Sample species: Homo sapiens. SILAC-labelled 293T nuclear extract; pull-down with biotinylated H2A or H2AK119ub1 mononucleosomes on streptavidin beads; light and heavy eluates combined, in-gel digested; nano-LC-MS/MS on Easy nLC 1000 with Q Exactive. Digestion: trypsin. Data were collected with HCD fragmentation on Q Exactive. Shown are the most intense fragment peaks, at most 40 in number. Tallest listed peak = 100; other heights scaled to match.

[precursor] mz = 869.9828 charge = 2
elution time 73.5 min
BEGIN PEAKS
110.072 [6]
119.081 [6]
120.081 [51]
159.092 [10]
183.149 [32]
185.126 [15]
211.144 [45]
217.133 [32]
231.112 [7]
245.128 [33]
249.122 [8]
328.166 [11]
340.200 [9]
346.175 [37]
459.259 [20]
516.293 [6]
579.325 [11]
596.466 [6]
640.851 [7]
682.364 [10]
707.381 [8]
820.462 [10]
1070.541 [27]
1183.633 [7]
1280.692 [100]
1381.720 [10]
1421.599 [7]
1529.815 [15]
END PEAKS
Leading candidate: LPFTPLSYIQGLSHR[Label:13C(6)15N(4)] (0.99)
Mods: a heavy SILAC label on R15
Chemical formula: C75[13C]6H125N17[15N]4O21
Monoisotopic mass: 1737.9442 Da
Precursor mass error: +4.0 ppm
Backbone bonds with an ion: 9 of 14
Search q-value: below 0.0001
From protein: Calcium load-activated calcium channel (TMCO1, Q9UM00)
Location: 168-182
Taxon: Homo sapiens
Annotation: [(110.072, "immonium H"), (120.081, "immonium F"), (183.149, "a2"), (185.126, "y1"), (211.144, "b2"), (217.133, "int PF-28"), (231.112, "int FT-18"), (245.128, "int PF"), (249.122, "int FT"), (328.166, "int PFT-18"), (340.200, "b3-18"), (346.175, "int PFT"), (459.259, "b4"), (579.325, "y5"), (640.851, "y11^2"), (682.364, "y12-18^2"), (707.381, "y6"), (820.462, "y7"), (1070.541, "y9"), (1183.633, "y10"), (1280.692, "y11"), (1381.720, "y12")]